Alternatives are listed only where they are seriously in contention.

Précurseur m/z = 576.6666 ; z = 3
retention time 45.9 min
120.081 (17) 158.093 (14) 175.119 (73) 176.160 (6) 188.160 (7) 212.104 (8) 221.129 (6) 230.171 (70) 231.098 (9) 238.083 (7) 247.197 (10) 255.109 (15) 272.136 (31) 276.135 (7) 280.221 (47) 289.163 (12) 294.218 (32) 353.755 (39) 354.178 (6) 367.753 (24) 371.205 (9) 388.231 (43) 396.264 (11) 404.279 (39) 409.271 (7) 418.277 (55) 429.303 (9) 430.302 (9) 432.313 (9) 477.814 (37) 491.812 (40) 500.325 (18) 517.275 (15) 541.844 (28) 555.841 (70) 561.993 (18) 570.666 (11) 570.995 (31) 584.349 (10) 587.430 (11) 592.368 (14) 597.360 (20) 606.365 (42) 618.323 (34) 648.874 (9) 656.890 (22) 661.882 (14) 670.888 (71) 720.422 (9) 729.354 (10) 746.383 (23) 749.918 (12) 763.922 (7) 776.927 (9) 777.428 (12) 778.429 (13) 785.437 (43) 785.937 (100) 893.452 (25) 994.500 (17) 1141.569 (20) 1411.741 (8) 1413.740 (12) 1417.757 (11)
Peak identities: [(175.119, "y1"), (289.163, "y2"), (388.231, "y3"), (517.275, "y4"), (618.323, "y5"), (746.383, "y6"), (893.452, "y7"), (994.500, "y8"), (1141.569, "y9"), (587.430, "b1"), (294.218, "b1^2"), (367.753, "b2^2"), (418.277, "b3^2"), (491.812, "b4^2"), (555.841, "b5^2"), (606.365, "b6^2"), (670.888, "b7^2"), (720.422, "b8^2"), (158.093, "y1-NH3"), (272.136, "y2-NH3"), (371.205, "y3-NH3"), (729.354, "y6-NH3"), (409.271, "b3-H2O^2"), (597.360, "b6-H2O^2"), (661.882, "b7-H2O^2"), (570.666, "parent-H2O^3"), (570.995, "parent-NH3^3"), (231.098, "internal TE"), (276.135, "internal FQ"), (120.081, "imm(F)"), (230.171, "intact tag")]
Proposed sequence: (tmt)-K(tmt)FTFQTEVNR (very strong, 99%)
Chemical formula: C73[13C]8H128N18[15N]2O21
Calculated mass: 1726.9772 Da
Backbone bonds with an ion: 9 of 9
Stretches of unproven order: none

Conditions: Sampled organism(s): Drosophila melanogaster. Recorded for this sample: run type: fraction series; strain: w1118; material: thorax (skeletal muscle), male; mixed conditions: age 1 week and 8 weeks; fraction: 11. Peptides were generated by digestion with trypsin. Fragment spectra were generated by HCD and measured on Orbitrap Fusion.